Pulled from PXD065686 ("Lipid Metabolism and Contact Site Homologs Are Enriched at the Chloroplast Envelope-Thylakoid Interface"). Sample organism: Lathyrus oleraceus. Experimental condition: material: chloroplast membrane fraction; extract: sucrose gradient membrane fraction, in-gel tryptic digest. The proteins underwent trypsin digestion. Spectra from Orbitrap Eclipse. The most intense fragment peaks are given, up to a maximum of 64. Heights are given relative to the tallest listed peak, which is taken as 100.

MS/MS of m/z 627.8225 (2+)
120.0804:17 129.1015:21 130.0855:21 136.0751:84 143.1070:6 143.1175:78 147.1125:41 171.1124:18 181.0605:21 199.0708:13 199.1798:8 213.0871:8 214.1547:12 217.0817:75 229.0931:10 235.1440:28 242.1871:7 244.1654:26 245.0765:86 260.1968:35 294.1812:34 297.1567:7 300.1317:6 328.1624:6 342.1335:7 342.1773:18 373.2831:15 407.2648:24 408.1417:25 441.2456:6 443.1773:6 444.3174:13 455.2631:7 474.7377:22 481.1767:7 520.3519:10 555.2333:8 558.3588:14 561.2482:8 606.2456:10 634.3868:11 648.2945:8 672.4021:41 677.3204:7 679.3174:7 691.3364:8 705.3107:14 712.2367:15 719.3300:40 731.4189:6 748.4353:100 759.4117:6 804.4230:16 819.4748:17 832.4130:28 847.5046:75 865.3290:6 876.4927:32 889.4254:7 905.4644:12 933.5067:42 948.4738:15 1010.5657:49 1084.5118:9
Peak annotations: 147.1125 is y1+ +K | 294.1812 is y2+ +F | 407.2648 is y3+ +L | 520.3519 is y4+ +L | 634.3868 is y5+ +N | 748.4353 is y6+ +N | 847.5046 is y7+ +V | 1010.5657 is y8+ +Y | 245.0765 is b2+ +DE | 408.1417 is b3+ +Y | 129.1015 is y1-H2O+ | 130.0855 is y1-NH3+ | 217.0817 is a2+ | 229.0931 is internal-NN | 328.1624 is internal-VNN | 342.1773 is internal-NNL | 441.2456 is internal-VNNL | 455.2631 is internal-NNLL | 120.0804 is imm F | 136.0751 is imm Y
Matches:
1. DEYVNNLLFK [99%]
Elemental formula: C58H87N13O18; Mass error: +1.0 ppm; Explained intensity: 50%; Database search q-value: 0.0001; Protein match: ABC transporter G member 7 (KIW84_065945, A0A9D5A819); Protein positions: 280-289; Species: Pisum sativum; Neutral mass: 1253.630 Da